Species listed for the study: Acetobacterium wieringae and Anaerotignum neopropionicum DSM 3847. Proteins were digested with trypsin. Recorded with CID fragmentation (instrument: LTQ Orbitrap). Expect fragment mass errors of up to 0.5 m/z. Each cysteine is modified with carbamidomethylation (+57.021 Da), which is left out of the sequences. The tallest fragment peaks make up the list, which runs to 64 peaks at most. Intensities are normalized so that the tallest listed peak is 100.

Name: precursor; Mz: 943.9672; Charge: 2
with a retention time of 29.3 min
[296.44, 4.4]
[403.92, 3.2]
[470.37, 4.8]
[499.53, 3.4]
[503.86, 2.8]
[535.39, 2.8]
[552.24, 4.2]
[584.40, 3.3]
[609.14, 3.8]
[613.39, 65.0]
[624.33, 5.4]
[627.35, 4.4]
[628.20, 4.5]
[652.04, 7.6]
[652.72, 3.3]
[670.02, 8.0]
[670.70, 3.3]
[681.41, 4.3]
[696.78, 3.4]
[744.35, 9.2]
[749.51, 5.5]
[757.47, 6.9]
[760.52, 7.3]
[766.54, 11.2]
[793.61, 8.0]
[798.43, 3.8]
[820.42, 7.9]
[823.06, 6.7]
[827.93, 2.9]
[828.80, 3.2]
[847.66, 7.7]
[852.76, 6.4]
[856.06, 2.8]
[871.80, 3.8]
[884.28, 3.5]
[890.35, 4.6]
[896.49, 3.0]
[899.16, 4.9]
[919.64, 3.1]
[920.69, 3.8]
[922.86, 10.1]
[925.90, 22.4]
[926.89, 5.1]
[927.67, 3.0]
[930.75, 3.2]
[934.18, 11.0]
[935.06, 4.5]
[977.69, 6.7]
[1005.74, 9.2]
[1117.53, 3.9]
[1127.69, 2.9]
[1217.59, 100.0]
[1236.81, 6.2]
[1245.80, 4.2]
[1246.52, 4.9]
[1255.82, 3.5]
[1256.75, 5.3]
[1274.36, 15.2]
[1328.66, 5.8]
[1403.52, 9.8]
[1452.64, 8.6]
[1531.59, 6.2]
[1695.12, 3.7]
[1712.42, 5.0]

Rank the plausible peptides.
* ELIQGEPDASSFPNGGLR (firm, 99%)

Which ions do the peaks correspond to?
613.39 y6 | 749.51 b7-H2O | 760.52 y7 | 766.54 y15++ | 823.06 y16++ | 934.18 y9 | 1005.74 y10 | 1217.59 y12 | 1246.52 a12 | 1274.36 b12 | 1328.66 y13-H2O | 1403.52 y14 | 1531.59 y15